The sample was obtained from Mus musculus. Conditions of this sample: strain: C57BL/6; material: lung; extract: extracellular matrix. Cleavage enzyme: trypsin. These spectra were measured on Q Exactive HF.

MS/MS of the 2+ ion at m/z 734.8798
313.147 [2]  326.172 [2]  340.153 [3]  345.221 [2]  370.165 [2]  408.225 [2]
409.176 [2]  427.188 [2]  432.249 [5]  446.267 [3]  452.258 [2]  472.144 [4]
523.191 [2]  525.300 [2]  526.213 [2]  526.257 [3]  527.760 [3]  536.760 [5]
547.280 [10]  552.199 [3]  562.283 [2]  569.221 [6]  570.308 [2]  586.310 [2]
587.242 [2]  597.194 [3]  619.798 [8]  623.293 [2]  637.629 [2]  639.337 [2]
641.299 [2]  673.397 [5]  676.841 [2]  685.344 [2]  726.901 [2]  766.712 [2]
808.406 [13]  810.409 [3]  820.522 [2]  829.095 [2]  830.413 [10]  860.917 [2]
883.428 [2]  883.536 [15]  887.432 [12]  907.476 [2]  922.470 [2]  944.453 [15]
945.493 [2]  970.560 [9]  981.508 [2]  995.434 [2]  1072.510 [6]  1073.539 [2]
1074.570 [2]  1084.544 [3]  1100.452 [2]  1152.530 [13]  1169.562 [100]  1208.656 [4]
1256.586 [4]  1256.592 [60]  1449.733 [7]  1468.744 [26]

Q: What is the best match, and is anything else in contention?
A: VLSPQGGPWDSVAR (prob. 99%)

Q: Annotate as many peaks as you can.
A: {"313.147": "internal SPQ", "345.221": "y(3)", "432.249": "y(4)", "525.300": "b(5)", "527.760": "y(10)-H2O++", "536.760": "y(10)++", "547.280": "y(5)", "619.798": "y(12)-H2O++", "623.293": "internal PQGGPW", "639.337": "b(7)", "685.344": "y(13)++", "830.413": "y(7)", "887.432": "y(8)", "922.470": "b(9)", "944.453": "y(9)", "1072.510": "y(10)", "1152.530": "y(11)-NH3", "1169.562": "y(11)", "1256.592": "y(12)", "1468.744": "parent"}
Probably mixed in: ENQQSPINIVTAR (2+, m/z 735.38): y(4) 446.267, b(5) 587.242, y(6) 673.397, y(8) 883.536, y(9) 970.560